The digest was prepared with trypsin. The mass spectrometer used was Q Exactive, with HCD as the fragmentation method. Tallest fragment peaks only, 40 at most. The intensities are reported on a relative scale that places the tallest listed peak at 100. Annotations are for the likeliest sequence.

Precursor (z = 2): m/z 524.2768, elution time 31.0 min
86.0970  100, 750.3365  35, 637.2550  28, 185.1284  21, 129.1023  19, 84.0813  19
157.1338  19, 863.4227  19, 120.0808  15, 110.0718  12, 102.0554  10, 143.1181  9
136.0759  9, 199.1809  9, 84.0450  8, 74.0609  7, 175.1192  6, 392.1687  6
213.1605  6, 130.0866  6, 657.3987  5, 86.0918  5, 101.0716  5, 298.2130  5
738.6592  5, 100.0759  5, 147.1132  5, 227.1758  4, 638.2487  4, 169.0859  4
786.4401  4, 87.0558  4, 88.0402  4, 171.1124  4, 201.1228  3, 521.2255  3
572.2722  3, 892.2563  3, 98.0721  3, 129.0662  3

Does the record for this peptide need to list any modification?
Yes. Modification(s): carbamidomethylation on C8.

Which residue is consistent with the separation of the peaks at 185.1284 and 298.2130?
A gap of 113.0846 fits leucine or isoleucine (L/I), residue mass 113.0841.

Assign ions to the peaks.
175.1192 [y1], 392.1687 [y3], 637.2550 [y5], 750.3365 [y6], 863.4227 [y7], 185.1284 [b2], 298.2130 [b3], 157.1338 [a2], 199.1809 [LI-CO internal], 227.1758 [LI internal], 86.0970 [immonium L/I], 87.0558 [immonium N]

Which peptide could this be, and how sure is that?
ALILNMGC[Carbamidomethyl]R, confident

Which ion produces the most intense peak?
m/z 86.0970 is identified as immonium L/I, representing the immonium ion of leucine or isoleucine.

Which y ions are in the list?
y1, y3, y5, y6 and y7.